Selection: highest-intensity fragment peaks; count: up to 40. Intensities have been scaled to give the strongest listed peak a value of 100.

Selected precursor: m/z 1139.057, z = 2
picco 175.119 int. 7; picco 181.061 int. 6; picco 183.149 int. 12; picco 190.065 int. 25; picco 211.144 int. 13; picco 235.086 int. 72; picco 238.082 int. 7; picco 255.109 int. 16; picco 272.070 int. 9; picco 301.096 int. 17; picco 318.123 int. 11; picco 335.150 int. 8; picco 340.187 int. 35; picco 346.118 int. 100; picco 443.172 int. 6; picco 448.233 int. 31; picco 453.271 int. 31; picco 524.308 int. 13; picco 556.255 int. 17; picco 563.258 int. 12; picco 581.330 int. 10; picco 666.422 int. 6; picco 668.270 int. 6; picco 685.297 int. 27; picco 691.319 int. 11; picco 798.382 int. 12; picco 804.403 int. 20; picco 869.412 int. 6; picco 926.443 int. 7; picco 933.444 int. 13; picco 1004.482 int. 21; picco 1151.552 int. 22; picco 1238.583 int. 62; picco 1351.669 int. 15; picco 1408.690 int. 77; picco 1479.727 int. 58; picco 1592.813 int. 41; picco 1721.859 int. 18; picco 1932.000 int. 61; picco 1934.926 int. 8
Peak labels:
175.119 → y(1)+
335.150 → y(2)+
448.233 → y(3)+
563.258 → y(4)+
691.319 → y(5)+
804.403 → y(6)+
933.444 → y(7)+
1004.482 → y(8)+
1151.552 → y(9)+
1238.583 → y(10)+
1351.669 → y(11)+
1408.690 → y(12)+
1479.727 → y(13)+
1592.813 → y(14)+
1721.859 → y(15)+
1932.000 → y(17)+
346.118 → b(2)+
443.172 → b(3)+
556.255 → b(4)+
685.297 → b(5)+
798.382 → b(6)+
869.412 → b(7)+
926.443 → b(8)+
668.270 → b(5)-NH3+
190.065 → a(1)+
318.123 → a(2)+
183.149 → PL-CO internal
211.144 → PL internal
340.187 → PLE internal
453.271 → PLEL internal
524.308 → PLELA internal
581.330 → PLELAG internal
Sequences that fit:
1. [Carbamidomethyl]-C[Carbamidomethyl]QPLELAGLSFAELQDLC[Carbamidomethyl]R	0.70

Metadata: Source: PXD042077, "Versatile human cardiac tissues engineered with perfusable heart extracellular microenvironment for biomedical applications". Species sampled: Sus scrofa domesticus. Enzyme used for proteolysis: trypsin. Instrument: Q Exactive HF (fragmentation by HCD).